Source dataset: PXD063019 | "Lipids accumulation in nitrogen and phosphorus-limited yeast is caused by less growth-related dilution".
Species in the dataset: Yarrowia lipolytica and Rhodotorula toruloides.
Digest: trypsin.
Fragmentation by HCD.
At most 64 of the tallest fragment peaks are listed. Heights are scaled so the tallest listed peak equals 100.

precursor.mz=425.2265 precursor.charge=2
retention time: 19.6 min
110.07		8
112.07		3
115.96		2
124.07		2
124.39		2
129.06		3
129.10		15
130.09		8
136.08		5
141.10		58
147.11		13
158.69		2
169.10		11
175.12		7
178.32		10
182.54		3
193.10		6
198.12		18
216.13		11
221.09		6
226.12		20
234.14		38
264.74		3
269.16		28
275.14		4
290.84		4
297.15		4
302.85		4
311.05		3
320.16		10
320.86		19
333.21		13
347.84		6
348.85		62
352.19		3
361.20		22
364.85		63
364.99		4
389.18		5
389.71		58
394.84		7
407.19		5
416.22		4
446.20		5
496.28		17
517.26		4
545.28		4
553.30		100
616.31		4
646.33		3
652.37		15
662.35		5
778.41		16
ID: AGS[Dehydrated]VGYVSK (0.90)
Mods: dehydration on S3 | Calculated monoisotopic mass: 848.4392 Da | Mass error: -0.9 ppm | Matched intensity: 66% | Bond coverage: 8 of 8 | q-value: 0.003 | Observed mass: 848.438 Da | Order not fixed by the main ion series: none
Labelled peaks: b2 at 129.06; y1-H2O at 129.10; y1-NH3 at 130.09; Y immonium at 136.08; internal S[Dehydrated]V-CO at 141.10; y1 at 147.11; internal S[Dehydrated]V at 169.10; internal GY-CO at 193.10; y2-H2O at 216.13; internal GY at 221.09; internal GS[Dehydrated]V at 226.12; y2 at 234.14; a4 at 269.16; b4 at 297.15; internal VGY at 320.16; y3 at 333.21; y7-H2O 2+ at 352.19; y7 2+ at 361.20; internal S[Dehydrated]VGY at 389.18; y8 2+ at 389.71; internal GYVS at 407.19; prec-H2O 2+ at 416.22; y4 at 496.28; y5 at 553.30; b7 at 616.31; y6 at 652.37; y8 at 778.41